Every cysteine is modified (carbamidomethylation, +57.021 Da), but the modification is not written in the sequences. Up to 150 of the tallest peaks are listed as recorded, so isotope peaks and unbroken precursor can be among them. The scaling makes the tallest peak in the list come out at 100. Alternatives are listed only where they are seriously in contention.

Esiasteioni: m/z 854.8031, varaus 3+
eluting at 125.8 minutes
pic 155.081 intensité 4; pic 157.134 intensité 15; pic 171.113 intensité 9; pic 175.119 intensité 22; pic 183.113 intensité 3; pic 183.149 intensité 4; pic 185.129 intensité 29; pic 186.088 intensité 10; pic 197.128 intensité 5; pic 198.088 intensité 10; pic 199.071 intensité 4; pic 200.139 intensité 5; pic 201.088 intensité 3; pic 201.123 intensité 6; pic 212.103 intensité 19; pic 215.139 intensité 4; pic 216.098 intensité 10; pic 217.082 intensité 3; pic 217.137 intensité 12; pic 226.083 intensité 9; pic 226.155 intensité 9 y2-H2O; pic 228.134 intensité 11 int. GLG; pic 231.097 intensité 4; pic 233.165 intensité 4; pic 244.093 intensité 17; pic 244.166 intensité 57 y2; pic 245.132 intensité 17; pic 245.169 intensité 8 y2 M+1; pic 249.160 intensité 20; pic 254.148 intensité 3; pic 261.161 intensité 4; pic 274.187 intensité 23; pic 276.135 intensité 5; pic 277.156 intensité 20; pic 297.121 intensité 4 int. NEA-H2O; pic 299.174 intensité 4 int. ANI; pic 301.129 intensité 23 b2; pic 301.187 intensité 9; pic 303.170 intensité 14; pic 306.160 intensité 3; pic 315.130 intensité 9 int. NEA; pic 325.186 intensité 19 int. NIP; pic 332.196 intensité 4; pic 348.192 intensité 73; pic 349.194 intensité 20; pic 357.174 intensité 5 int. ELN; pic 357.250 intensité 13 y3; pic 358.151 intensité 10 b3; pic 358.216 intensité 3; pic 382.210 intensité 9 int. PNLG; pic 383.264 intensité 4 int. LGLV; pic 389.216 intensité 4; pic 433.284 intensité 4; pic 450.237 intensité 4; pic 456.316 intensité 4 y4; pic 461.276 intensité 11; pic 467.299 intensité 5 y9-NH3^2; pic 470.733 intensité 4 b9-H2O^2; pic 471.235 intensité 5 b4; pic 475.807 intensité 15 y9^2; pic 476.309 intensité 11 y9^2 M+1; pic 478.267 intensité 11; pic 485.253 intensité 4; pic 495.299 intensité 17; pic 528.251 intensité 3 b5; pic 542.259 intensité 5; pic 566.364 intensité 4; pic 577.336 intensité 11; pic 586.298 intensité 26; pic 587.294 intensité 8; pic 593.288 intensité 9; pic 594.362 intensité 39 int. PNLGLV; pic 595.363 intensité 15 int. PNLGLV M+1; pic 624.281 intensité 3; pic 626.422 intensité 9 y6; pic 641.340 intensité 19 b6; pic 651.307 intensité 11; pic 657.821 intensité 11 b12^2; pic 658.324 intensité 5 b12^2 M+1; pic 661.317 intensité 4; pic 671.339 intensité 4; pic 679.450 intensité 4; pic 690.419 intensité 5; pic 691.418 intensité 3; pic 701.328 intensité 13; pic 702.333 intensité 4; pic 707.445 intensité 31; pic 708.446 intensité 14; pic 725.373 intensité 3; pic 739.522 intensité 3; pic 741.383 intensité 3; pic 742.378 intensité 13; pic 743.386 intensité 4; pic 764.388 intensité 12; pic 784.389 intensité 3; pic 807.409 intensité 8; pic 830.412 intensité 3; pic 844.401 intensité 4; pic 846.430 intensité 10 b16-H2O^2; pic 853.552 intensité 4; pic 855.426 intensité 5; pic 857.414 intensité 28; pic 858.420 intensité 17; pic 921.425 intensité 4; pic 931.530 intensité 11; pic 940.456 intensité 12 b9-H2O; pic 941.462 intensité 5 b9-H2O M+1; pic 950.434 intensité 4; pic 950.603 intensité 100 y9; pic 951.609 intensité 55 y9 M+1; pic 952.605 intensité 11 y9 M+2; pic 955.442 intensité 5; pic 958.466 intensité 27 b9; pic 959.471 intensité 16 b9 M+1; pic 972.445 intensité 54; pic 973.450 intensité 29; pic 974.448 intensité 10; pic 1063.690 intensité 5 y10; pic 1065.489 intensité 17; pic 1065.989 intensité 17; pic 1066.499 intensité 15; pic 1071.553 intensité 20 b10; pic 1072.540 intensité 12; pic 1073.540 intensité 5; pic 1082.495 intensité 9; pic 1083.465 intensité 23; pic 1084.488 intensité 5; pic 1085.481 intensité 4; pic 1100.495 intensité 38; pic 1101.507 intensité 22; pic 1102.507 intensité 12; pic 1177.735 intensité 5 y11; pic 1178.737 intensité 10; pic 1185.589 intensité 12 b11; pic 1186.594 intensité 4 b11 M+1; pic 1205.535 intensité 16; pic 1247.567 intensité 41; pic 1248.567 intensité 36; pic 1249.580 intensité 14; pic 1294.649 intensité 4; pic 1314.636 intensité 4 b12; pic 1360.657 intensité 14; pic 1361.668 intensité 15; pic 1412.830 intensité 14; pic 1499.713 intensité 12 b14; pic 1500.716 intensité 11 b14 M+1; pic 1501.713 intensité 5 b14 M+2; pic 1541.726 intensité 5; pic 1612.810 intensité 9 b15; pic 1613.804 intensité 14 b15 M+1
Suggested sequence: YHGLGLTSELNEANIPNLGLVIPK [almost certain]
Mods: none | Elemental formula: C116H188N30O35 | Theoretical neutral mass: 2561.3853 Da | Cleavages seen: 16 of 23 | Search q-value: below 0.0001 | Protein's organism: Ruegeria pomeroyi | Measured neutral mass: 2561.387 Da | Residues whose order the peaks leave open: Y1-H2, T7-E9, P16-L18, G19-L20, P23-K24

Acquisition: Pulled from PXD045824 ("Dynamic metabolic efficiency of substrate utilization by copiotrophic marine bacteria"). The study covers Alteromonas macleodii and Ruegeria pomeroyi DSS-3. Sample conditions: strain: DSS-3; material: cells; medium: acetate. Digestion enzyme: trypsin. Mass spectrometer used: Orbitrap Fusion.